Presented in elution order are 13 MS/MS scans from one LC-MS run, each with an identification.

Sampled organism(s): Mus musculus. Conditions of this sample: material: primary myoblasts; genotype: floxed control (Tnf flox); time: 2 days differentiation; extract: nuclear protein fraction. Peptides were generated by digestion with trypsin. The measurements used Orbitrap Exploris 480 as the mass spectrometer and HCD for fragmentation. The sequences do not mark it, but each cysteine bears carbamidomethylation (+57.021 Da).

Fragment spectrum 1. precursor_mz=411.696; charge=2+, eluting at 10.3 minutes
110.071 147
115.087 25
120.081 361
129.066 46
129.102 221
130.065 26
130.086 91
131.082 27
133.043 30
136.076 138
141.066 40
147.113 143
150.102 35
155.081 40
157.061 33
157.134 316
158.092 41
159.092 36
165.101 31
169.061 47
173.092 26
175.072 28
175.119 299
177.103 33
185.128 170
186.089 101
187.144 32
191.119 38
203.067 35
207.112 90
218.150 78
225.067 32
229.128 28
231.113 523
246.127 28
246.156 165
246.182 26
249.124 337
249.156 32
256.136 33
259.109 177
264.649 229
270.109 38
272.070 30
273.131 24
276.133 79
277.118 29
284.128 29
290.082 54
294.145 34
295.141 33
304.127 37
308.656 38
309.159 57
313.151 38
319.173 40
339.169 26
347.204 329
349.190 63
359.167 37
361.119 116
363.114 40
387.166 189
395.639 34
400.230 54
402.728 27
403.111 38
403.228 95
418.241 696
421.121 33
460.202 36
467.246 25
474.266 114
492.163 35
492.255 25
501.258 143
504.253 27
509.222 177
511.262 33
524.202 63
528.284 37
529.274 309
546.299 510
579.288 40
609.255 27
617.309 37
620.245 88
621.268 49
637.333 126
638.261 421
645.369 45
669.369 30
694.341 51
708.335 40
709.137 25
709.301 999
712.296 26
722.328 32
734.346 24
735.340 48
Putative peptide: IAECMAK - secure, 99%
Molecular formula: C33H59N9O11S2; Theoretical neutral mass: 821.3775 Da; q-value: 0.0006; Precursor neutral mass: 821.377 Da
What each peak is:
129.10 → y1-H2O
130.09 → y1-NH3
133.04 → C(cam) immonium
147.11 → y1
157.13 → a2
185.13 → b2
218.15 → y2
349.19 → y3
361.12 → int. AEC
363.11 → int. CMA
403.11 → int. ECM-H2O
421.12 → int. ECM
509.22 → y4
638.26 → y5
709.30 → y6

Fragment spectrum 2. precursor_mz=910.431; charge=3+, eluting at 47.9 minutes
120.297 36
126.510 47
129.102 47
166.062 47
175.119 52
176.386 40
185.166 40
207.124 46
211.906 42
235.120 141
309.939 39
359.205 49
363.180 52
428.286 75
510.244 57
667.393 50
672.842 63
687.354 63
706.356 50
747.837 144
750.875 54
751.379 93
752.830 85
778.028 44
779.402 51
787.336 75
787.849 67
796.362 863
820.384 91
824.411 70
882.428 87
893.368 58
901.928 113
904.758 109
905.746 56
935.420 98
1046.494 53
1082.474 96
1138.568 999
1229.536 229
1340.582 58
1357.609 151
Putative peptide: RVPVSQPGMADPHQFFDDTSSAPSR - probable, 90%
Molecular formula: C117H177N35O39S; Theoretical neutral mass: 2728.2664 Da; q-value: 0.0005; Precursor neutral mass: 2728.271 Da
What each peak is:
175.12 → y1
207.12 → int. PH-CO
235.12 → int. PH
359.21 → y3
363.18 → int. PHQ
510.24 → int. PHQF
667.39 → b6
687.35 → y7-H2O
747.84 → y13(2+)
750.88 → b14(2+)
751.38 → b14(2+) isotope
787.85 → y14-NH3(2+)
796.36 → y14(2+)
820.38 → y8
824.41 → b15(2+)
904.76 → p-NH3(3+)
935.42 → y9
1082.47 → y10
1138.57 → b11
1229.54 → y11
1340.58 → y12-NH3
1357.61 → y12

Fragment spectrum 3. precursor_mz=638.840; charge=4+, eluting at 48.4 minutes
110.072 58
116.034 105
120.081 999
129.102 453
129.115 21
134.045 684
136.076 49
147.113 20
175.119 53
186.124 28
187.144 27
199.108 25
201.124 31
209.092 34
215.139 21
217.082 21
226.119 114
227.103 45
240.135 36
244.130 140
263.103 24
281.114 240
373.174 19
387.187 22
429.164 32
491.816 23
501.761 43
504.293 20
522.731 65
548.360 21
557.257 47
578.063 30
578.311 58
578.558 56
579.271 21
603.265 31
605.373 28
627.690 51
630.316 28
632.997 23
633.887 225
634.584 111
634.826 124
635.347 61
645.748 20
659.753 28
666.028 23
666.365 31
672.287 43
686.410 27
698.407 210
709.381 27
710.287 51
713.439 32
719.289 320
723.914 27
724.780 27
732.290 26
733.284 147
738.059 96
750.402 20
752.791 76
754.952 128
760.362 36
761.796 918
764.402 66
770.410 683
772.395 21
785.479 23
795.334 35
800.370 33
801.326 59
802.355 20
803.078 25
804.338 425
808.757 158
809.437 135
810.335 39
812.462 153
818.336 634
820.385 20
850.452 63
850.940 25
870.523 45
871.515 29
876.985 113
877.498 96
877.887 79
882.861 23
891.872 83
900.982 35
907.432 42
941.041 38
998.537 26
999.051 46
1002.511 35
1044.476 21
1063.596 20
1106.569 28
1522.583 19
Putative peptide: KDPSEDKEDIEGNLLRPTGVALR - secure, 99%
Molecular formula: C108H182N32O39; Theoretical neutral mass: 2551.3242 Da; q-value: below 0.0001; Precursor neutral mass: 2551.331 Da
What each peak is:
129.12 → R immonium
175.12 → y1
226.12 → b2-H2O
227.10 → b2-NH3
244.13 → b2
373.17 → int. EDK
429.16 → int. DPSE
491.82 → y9(2+)
522.73 → b9(2+)
548.36 → y10(2+)
557.26 → b5
578.06 → y21(4+)
578.31 → y21(4+) isotope
578.56 → y21(4+) 2nd isotope
579.27 → b10(2+)
605.37 → y11(2+)
627.69 → y17(3+)
633.89 → y12(2+)
634.58 → p-NH3(4+)
666.03 → y18(3+)
666.37 → y18(3+) isotope
672.29 → b6
698.41 → y13(2+)
713.44 → y7
738.06 → y20(3+)
754.95 → y14(2+)
770.41 → y21(3+)
800.37 → b7
808.76 → y22(3+)
812.46 → y15(2+)
876.99 → y16(2+)
941.04 → y17(2+)
998.54 → y18(2+)
1106.57 → y20(2+)

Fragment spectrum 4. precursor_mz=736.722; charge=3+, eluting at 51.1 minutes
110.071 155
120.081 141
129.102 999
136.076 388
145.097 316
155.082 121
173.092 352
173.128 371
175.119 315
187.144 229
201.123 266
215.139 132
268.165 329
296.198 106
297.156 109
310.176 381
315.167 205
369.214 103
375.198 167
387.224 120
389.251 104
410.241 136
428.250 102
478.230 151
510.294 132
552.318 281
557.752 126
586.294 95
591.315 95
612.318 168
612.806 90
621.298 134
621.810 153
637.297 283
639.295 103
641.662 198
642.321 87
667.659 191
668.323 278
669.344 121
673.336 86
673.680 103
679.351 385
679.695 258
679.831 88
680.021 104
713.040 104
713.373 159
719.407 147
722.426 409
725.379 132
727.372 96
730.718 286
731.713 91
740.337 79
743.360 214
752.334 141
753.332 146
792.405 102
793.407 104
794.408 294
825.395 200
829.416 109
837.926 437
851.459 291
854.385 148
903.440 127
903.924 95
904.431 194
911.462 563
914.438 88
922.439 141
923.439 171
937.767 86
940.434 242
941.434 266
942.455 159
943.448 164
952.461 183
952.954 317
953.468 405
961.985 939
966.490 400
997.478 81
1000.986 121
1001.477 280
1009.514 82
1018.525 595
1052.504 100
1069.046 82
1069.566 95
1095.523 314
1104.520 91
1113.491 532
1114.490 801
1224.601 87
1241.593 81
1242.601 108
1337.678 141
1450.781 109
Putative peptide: ATLTFSHLNKEDEGLYTIR - probable, 90%
Molecular formula: C98H154N26O32; Theoretical neutral mass: 2207.1222 Da; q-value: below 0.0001; Precursor neutral mass: 2207.144 Da
What each peak is:
110.07 → H immonium
120.08 → F immonium
136.08 → Y immonium
145.10 → a2
155.08 → b2-H2O
173.09 → b2
175.12 → y1
187.14 → int. TL-CO
215.14 → int. TL
268.17 → b3-H2O
369.21 → b4-H2O
387.22 → b4
389.25 → y3
552.32 → y4
612.32 → y10(2+)
641.66 → y16(3+)
669.34 → y11(2+)
679.35 → b12(2+)
713.04 → y18(3+)
713.37 → y18(3+) isotope
722.43 → y6
730.72 → p-H2O(3+)
794.41 → y13(2+)
829.42 → y14-NH3(2+)
837.93 → y14(2+)
851.46 → y7
911.46 → y15(2+)
952.46 → b17-NH3(2+)
953.47 → y16-NH3(2+)
961.99 → y16(2+)
966.49 → y8
1009.51 → y17-H2O(2+)
1018.53 → y17(2+)
1069.05 → y18(2+)
1095.52 → y9
1337.68 → y11

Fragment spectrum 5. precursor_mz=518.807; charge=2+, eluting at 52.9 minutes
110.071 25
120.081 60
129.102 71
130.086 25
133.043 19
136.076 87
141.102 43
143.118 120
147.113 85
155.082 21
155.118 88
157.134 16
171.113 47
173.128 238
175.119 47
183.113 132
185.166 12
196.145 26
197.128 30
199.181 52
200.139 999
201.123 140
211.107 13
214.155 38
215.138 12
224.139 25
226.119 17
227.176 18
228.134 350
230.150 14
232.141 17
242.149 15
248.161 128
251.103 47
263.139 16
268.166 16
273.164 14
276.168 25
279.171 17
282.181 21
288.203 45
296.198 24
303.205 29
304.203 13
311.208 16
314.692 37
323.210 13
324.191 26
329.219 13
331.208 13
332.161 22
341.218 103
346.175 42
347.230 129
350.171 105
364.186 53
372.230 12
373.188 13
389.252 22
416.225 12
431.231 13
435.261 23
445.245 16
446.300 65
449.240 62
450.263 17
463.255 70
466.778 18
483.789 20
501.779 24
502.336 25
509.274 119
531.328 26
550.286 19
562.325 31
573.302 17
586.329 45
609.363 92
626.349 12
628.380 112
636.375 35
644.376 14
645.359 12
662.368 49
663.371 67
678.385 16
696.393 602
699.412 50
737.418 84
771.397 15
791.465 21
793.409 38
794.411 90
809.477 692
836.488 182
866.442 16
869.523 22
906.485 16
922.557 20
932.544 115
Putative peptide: NLISYVVTK - secure, 99%
Molecular formula: C48H81N11O14; Theoretical neutral mass: 1035.5964 Da; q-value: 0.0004; Precursor neutral mass: 1035.599 Da
What each peak is:
129.10 → y1-H2O
130.09 → y1-NH3
136.08 → Y immonium
147.11 → y1
173.13 → int. IS-CO
183.11 → int. IS-H2O
199.18 → int. LI-CO
200.14 → a2
201.12 → int. IS
211.11 → b2-NH3
215.14 → y4-NH3(2+)
227.18 → int. LI
228.13 → b2
230.15 → y2-H2O
248.16 → y2
251.10 → int. SY
263.14 → int. YV
323.21 → b3-H2O
324.19 → b3-NH3
329.22 → y3-H2O
332.16 → int. SYV-H2O
341.22 → b3
346.18 → int. ISY-H2O
347.23 → y3
350.17 → int. SYV
364.19 → int. ISY
446.30 → y4
449.24 → int. SYVV
463.26 → int. ISYV
573.30 → b5-H2O
609.36 → y5
678.39 → y6-H2O
696.39 → y6
791.47 → y7-H2O
809.48 → y7
922.56 → y8

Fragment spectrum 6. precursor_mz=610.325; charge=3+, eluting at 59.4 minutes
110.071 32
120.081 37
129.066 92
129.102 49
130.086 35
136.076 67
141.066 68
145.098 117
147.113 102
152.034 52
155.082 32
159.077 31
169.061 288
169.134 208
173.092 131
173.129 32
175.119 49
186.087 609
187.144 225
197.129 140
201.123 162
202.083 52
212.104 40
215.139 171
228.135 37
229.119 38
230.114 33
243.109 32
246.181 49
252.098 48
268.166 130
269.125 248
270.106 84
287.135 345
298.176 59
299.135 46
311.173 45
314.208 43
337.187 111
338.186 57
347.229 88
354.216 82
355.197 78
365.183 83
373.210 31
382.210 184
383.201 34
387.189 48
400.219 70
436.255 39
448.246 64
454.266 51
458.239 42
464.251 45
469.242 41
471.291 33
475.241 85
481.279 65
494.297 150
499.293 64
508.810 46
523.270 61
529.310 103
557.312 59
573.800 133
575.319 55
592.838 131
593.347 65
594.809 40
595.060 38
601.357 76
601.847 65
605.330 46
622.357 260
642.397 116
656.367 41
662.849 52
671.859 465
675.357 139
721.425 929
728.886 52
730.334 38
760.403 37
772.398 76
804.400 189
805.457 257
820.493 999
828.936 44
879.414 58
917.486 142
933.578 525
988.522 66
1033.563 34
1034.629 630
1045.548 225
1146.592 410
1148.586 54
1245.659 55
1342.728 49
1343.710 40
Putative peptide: ATISNPVTGALETVHYR - secure, 99%
Molecular formula: C80H129N23O26; Theoretical neutral mass: 1827.9479 Da; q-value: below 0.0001; Precursor neutral mass: 1827.953 Da
What each peak is:
110.07 → H immonium
136.08 → Y immonium
145.10 → a2
155.08 → b2-H2O
173.09 → b2
175.12 → y1
212.10 → int. TGA-H2O
230.11 → int. TGA
268.17 → b3-H2O
298.18 → int. PVT
299.14 → int. SNP
311.17 → int. NPV
338.19 → y2
355.20 → b4-H2O
373.21 → b4
469.24 → b5-H2O
475.24 → y3
523.27 → y9(2+)
573.80 → y10(2+)
662.85 → y12-H2O(2+)
671.86 → y12(2+)
675.36 → y5
728.89 → y13(2+)
772.40 → y14(2+)
804.40 → y6
828.94 → y15(2+)
917.49 → y7
988.52 → y8
1045.55 → y9
1146.59 → y10
1245.66 → y11
Further peaks fit a co-eluting peptide: GQTLVVQFTVK, charge 2, m/z 610.36; its peaks: y1 147.11, b2 186.09, y2 246.18, b3 287.14, y3 347.23, b4 400.22, y4 494.30, y5 622.36, y6 721.43, y7 820.49, y8 933.58, y9 1034.63

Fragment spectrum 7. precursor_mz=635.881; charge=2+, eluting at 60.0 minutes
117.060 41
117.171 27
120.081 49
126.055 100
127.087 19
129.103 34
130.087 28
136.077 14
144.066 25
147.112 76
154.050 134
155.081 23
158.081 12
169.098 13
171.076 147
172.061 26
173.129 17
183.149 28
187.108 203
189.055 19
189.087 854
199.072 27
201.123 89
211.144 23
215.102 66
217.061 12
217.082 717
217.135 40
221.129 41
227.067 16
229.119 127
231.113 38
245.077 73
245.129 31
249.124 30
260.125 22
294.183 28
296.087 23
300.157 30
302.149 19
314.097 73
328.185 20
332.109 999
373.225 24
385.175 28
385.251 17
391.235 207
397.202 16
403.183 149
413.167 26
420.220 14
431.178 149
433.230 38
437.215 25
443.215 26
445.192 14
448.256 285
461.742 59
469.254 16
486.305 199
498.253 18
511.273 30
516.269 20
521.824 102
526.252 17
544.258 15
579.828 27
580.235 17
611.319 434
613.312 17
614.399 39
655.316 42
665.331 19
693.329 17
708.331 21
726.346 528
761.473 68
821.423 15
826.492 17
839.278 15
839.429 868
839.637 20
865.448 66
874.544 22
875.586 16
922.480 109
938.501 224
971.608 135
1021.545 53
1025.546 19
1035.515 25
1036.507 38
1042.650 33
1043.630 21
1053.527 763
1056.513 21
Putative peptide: DIAPLFTKPLR - probable, 90%
Molecular formula: C60H99N15O15; Theoretical neutral mass: 1269.7445 Da; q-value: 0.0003; Precursor neutral mass: 1269.747 Da
What each peak is:
120.08 → F immonium
201.12 → a2
229.12 → b2
300.16 → b3
385.25 → y3
397.20 → b4
486.31 → y8(2+)
521.82 → y9(2+)
614.40 → y5
761.47 → y6
874.54 → y7
971.61 → y8
1042.65 → y9
Further peaks fit a co-eluting peptide: SEDVLDYGPFK, charge 2, m/z 635.30; its peaks: y1 147.11, b2 217.08, y2 294.18, b3 332.11, y3 391.24, b4 431.18, y4 448.26, b5 544.26, y5 611.32, y6 726.35, y7 839.43, y8 938.50, y9 1053.53

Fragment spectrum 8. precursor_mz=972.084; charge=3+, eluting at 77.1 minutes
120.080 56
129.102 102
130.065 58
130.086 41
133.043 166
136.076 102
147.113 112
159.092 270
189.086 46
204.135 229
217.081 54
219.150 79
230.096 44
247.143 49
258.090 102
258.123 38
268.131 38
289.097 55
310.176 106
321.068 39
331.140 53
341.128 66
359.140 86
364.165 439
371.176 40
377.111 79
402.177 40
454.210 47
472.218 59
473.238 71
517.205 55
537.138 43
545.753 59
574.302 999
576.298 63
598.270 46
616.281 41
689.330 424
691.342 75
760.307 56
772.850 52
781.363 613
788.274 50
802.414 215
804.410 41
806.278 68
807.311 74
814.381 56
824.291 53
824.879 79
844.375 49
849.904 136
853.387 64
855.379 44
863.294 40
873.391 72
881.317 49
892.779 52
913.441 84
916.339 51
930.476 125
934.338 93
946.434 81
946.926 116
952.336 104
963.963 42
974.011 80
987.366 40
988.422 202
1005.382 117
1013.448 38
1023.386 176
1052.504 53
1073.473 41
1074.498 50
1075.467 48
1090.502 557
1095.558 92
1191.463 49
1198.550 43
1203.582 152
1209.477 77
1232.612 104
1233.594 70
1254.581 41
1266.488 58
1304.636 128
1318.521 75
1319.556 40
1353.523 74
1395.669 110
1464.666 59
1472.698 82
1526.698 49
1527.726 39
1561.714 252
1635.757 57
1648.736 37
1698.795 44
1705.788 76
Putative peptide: SECCSSLGAAWGSPCTICQLDPICGK - secure, 99%
Molecular formula: C118H188N34O42S5; Theoretical neutral mass: 2913.2224 Da; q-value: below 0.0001; Precursor neutral mass: 2913.230 Da
What each peak is:
129.10 → y1-H2O
130.09 → y1-NH3
133.04 → C(cam) immonium
147.11 → y1
159.09 → W immonium
189.09 → a2
204.14 → y2
217.08 → b2
230.10 → int. PC-CO
258.09 → int. PC
258.12 → int. AW
289.10 → int. CQ
321.07 → int. CC
331.14 → int. WGS
341.13 → int. PCT-H2O
359.14 → int. PCT
364.17 → y3
371.18 → int. PIC
377.11 → b3
402.18 → int. AWGS
517.21 → int. CQLD
537.14 → b4
545.75 → y9(2+)
574.30 → y5
689.33 → y6
760.31 → int. PCTICQ
772.85 → y13-NH3(2+)
781.36 → y13(2+)
802.41 → y7
806.28 → b7-H2O
824.29 → b7
824.88 → y14(2+)
844.38 → y15-H2O(2+)
853.39 → y15(2+)
863.29 → b8-H2O
881.32 → b8
913.44 → y8-NH3
930.48 → y8
934.34 → b9-H2O
946.43 → y16(2+)
1005.38 → b10-H2O
1023.39 → b10
1073.47 → y9-NH3
1090.50 → y9
1191.46 → b11-H2O
1203.58 → y10
1209.48 → b11
1266.49 → b12
1304.64 → y11
1353.52 → b13
1464.67 → y12
1561.71 → y13
1648.74 → y14
1705.79 → y15

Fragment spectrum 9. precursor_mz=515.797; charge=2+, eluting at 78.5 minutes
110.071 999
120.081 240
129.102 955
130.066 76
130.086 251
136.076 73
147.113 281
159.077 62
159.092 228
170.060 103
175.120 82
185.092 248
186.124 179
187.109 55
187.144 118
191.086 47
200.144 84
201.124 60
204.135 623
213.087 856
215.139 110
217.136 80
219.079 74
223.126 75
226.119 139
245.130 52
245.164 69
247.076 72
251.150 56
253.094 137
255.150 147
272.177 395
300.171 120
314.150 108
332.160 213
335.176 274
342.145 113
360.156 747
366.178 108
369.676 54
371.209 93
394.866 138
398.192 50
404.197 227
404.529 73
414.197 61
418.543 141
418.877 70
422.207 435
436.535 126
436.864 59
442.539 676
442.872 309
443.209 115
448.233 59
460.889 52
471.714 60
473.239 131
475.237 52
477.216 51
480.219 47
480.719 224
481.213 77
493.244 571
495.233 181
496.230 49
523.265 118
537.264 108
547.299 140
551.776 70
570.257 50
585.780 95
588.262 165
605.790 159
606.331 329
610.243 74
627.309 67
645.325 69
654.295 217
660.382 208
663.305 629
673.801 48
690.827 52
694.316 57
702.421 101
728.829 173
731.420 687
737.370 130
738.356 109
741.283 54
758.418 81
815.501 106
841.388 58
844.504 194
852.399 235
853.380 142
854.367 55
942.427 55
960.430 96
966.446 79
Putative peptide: WLAIVSWR - probable, 90%
Molecular formula: C51H75N13O10; Theoretical neutral mass: 1029.5760 Da; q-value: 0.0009; Precursor neutral mass: 1029.579 Da
What each peak is:
159.09 → W immonium
175.12 → y1
272.18 → a2
300.17 → b2
371.21 → b3
448.23 → y3
547.30 → y4
660.38 → y5
731.42 → y6
844.50 → y7

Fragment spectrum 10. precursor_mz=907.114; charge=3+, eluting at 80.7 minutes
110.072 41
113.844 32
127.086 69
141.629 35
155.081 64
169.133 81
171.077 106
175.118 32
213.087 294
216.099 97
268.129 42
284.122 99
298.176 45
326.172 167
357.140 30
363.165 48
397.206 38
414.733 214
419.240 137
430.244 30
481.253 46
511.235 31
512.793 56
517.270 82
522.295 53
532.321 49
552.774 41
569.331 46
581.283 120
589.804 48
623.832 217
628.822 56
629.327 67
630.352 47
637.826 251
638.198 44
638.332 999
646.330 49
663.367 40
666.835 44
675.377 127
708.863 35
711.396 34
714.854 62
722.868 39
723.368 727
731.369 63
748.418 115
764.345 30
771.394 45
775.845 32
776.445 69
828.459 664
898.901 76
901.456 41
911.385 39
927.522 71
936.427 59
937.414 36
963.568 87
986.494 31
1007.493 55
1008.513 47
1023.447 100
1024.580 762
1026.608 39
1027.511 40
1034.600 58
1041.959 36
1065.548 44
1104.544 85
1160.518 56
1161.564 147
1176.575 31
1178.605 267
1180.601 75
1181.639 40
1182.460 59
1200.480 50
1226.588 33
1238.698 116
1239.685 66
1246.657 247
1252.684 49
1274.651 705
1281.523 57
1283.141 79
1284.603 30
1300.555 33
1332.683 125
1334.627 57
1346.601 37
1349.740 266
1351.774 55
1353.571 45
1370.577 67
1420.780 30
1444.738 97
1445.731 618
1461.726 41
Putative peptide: SQFFEQGSSDSVAPDLPVPTLSAPSR - secure, 99%
Molecular formula: C119H183N31O42; Theoretical neutral mass: 2718.3137 Da; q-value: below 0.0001; Precursor neutral mass: 2718.320 Da
What each peak is:
175.12 → y1
216.10 → b2
284.12 → int. APD
298.18 → int. VPT
326.17 → int. PDL
363.17 → b3
397.21 → int. APDL
414.73 → y8(2+)
430.24 → y4
512.79 → y10(2+)
517.27 → y5
522.30 → int. PDLPV
569.33 → y11(2+)
630.35 → y6
675.38 → y13(2+)
828.46 → y8
911.39 → b8
927.52 → y9
1024.58 → y10
1182.46 → b11-H2O
1200.48 → b11
1252.68 → y12
1281.52 → b12-H2O
1349.74 → y13
1353.57 → b13-NH3
1370.58 → b13
1420.78 → y14

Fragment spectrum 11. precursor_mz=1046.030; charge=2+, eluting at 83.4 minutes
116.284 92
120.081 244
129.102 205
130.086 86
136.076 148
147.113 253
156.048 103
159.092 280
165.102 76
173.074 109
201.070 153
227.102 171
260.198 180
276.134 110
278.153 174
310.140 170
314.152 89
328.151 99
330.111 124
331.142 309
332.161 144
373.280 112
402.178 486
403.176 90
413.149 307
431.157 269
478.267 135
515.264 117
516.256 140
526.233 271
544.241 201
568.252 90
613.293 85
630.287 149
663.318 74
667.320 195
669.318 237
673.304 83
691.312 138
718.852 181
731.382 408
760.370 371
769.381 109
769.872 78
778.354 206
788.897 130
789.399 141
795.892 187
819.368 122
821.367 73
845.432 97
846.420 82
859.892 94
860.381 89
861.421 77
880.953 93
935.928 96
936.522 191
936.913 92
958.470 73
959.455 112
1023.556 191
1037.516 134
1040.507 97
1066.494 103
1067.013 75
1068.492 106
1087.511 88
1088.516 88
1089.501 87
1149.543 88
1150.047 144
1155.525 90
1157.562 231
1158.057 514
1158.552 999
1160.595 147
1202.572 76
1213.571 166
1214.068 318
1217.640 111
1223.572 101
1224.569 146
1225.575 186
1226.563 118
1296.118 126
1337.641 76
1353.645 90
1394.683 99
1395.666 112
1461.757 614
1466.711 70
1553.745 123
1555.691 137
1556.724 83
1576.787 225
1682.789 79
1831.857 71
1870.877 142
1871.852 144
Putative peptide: SGWAIDPFGHSPTMAYLLK - probable, 90%
Molecular formula: C98H143N23O26S; Theoretical neutral mass: 2090.0295 Da; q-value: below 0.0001; Precursor neutral mass: 2090.045 Da
What each peak is:
120.08 → F immonium
129.10 → y1-H2O
130.09 → y1-NH3
136.08 → Y immonium
147.11 → y1
159.09 → W immonium
260.20 → y2
331.14 → b3
373.28 → y3
402.18 → b4
515.26 → b5
630.29 → b6
731.38 → y13(2+)
778.35 → b15(2+)
788.90 → y14(2+)
789.40 → y14(2+) isotope
845.43 → y15(2+)
859.89 → b16(2+)
880.95 → y16(2+)
936.52 → y8
1023.56 → y9
1037.52 → p-NH3(2+)
1068.49 → b10
1155.53 → b11
1217.64 → y11
1353.65 → b13
1461.76 → y13
1555.69 → b15
1576.79 → y14
1831.86 → b17

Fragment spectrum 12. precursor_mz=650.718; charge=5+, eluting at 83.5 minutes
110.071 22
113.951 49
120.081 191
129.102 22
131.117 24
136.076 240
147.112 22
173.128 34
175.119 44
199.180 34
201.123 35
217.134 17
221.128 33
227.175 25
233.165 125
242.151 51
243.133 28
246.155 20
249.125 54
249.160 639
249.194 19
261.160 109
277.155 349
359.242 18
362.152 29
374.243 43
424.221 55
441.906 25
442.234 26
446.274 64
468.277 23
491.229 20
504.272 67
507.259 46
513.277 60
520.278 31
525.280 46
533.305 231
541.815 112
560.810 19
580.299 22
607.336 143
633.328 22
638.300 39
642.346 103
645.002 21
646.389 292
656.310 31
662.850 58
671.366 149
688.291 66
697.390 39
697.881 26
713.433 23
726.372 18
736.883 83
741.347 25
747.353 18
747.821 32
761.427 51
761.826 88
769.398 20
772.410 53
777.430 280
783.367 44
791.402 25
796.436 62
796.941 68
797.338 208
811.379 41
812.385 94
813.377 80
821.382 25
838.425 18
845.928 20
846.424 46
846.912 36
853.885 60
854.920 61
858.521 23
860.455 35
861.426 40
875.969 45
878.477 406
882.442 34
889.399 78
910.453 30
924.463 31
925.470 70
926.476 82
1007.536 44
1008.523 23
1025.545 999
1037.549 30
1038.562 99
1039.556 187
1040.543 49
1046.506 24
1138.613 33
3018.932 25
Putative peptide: SFCHFTTHLEDFAIAMQMFSLAHRPVR - probable, 90%
Molecular formula: C146H217N41O38S3; Theoretical neutral mass: 3248.5470 Da; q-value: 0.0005; Precursor neutral mass: 3248.554 Da
What each peak is:
110.07 → H immonium
120.08 → F immonium
175.12 → y1
468.28 → y8(2+)
533.31 → y9-NH3(2+)
541.82 → y9(2+)
607.34 → y10(2+)
662.85 → y11-NH3(2+)
671.37 → y11(2+)
688.29 → b11(2+)
736.88 → y12(2+)
761.83 → b12(2+)
772.41 → y13(2+)
797.34 → b13(2+)
853.89 → b14(2+)
889.40 → b15(2+)
Further peaks fit a co-eluting peptide: YIFTMLSSLAR, charge 2, m/z 651.35; its peaks: y2 246.16, b2 277.16, y3 359.24, b3 424.22, y4 446.27, y6 646.39, b5 656.31, b6 769.40, y7 777.43, y8 878.48, y9 1025.55

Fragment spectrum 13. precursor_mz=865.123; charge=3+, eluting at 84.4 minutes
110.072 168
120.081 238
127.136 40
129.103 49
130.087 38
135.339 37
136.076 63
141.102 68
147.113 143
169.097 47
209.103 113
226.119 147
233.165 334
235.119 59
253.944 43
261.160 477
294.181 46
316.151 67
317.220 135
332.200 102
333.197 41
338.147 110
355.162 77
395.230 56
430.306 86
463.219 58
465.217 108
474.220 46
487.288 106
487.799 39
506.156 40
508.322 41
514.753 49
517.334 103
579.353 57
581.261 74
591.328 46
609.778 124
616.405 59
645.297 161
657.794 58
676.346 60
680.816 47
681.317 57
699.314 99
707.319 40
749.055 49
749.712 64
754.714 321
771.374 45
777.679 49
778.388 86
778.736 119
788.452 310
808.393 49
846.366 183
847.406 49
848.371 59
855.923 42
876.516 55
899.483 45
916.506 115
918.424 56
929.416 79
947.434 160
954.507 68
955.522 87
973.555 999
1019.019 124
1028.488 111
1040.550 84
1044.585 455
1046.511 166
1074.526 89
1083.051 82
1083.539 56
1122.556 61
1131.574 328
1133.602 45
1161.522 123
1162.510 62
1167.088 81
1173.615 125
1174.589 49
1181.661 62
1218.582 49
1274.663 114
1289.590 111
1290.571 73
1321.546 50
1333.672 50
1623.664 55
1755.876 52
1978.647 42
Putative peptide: LFAPQESDTLFYHAPPLSAITFK - probable, 90%
Molecular formula: C124H181N27O34; Theoretical neutral mass: 2592.3264 Da; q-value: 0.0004; Precursor neutral mass: 2592.347 Da
What each peak is:
110.07 → H immonium
120.08 → F immonium
129.10 → y1-H2O
130.09 → y1-NH3
136.08 → Y immonium
147.11 → y1
233.17 → a2
261.16 → b2
294.18 → y2
332.20 → b3
355.16 → int. PQE
395.23 → y3
487.29 → y9(2+)
508.32 → y4
579.35 → y5
591.33 → y11(2+)
876.52 → y8
954.51 → y17(2+)
973.56 → y9
1019.02 → y18(2+)
1074.53 → y19-NH3(2+)
1083.05 → y19(2+)
1122.56 → y20-H2O(2+)
1131.57 → y20(2+)
1167.09 → y21(2+)
1181.66 → y11
Further peaks fit a co-eluting peptide: AHEPTYFTVDCTEAGQGDVSIGIK, charge 3, m/z 865.74; its peaks: b2 209.10, y3 317.22, b3 338.15, y4 430.31, y5 517.33, y6 616.41, b6 699.31, y8 788.45, y9 916.51, b10 1161.52, y12 1173.62, y13 1274.66, b11 1321.55